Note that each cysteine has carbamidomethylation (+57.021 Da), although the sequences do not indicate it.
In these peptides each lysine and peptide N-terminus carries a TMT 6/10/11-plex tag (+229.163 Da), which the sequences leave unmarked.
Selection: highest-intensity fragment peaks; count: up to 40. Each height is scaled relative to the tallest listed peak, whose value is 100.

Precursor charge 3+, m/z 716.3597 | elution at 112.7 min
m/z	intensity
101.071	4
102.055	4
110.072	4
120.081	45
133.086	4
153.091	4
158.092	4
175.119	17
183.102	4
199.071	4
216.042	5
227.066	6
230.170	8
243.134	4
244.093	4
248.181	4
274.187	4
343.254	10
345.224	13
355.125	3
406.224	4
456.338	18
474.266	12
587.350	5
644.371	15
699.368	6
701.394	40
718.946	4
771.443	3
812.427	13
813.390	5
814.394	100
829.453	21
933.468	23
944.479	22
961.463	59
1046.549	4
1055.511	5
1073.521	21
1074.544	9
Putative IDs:
* LIY[+79.9663]DFIEDQGGLEAVR (99%)
Mods: phosphorylation on Y3 | Precursor error: +1.0 ppm | Intensity explained: 92% | Bond coverage: 15 of 15 | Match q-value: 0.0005 | From protein: Actin nucleation-promoting factor WAS (WAS, P42768) | Protein's organism: Homo sapiens | Precursor neutral mass: 2146.057 Da
Fragment ions:
101.071	4	imm. Q
102.055	4	imm. E
110.072	4	?
120.081	45	imm. F
133.086	4	?
153.091	4	?
158.092	4	y1-NH3
175.119	17	y1
183.102	4	?
199.071	4	?
216.042	5	imm. Y(ph)
227.066	6	?
230.170	8	intact tag
243.134	4	internal IE
244.093	4	internal DQ
248.181	4	?
274.187	4	y2
343.254	10	b1
345.224	13	y3
355.125	3	?
406.224	4	y8-H2O++
456.338	18	b2
474.266	12	y4
587.350	5	y5
644.371	15	y6
699.368	6	b3
701.394	40	y7
718.946	4	?
771.443	3	?
812.427	13	y8-NH3
813.390	5	?
814.394	100	b4
829.453	21	y8
933.468	23	a5
944.479	22	y9
961.463	59	b5
1046.549	4	a6
1055.511	5	y10-H2O
1073.521	21	y10
1074.544	9	b6

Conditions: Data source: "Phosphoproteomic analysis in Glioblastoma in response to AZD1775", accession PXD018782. The sample originates from Homo sapiens. Experimental condition: strain: patient-derived xenograft line GBM84; material: glioblastoma xenograft tumour tissue; health: glioblastoma; method: TMT10plex labelling. Cleavage enzyme: trypsin. The experiment used HCD for fragmentation.